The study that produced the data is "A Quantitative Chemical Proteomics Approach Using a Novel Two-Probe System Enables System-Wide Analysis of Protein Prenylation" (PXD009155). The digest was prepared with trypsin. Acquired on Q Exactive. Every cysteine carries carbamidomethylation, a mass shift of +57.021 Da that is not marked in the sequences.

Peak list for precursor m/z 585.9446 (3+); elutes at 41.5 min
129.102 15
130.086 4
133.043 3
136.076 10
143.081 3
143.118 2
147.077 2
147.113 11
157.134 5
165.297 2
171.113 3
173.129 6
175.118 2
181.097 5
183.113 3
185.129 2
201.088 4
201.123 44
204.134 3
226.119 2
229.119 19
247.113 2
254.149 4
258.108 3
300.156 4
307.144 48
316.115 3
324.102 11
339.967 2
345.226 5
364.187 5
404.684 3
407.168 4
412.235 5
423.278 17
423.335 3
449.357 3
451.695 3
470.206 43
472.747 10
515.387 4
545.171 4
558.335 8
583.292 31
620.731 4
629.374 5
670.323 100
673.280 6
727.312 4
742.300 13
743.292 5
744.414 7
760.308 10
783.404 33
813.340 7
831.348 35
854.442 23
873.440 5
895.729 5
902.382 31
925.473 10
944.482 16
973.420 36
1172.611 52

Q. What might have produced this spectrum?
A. KDQEGDSAAALSLYCK
Conf.: 0.99
Close rivals: none close

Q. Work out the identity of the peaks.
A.
  147.11 y1
  307.14 y2
  470.21 y3
  583.29 y4
  670.32 y5
  783.40 y6
  854.44 y7
  925.47 y8
  673.28 b6
  760.31 b7
  831.35 b8
  902.38 b9
  451.70 b9++
  973.42 b10
  129.10 y1-H2O
  130.09 y1-NH3
  226.12 b2-H2O
  742.30 b7-H2O
  743.29 b7-NH3
  813.34 b8-H2O
  407.17 b8-H2O++
  143.08 int AA
  157.13 int AL-CO
  173.13 int LS-CO
  183.11 int LS-H2O
  185.13 int AL
  201.12 int LS
  258.11 int QE
  324.10 int YC
  364.19 int SLY
  133.04 imm. C(cam)
  136.08 imm. Y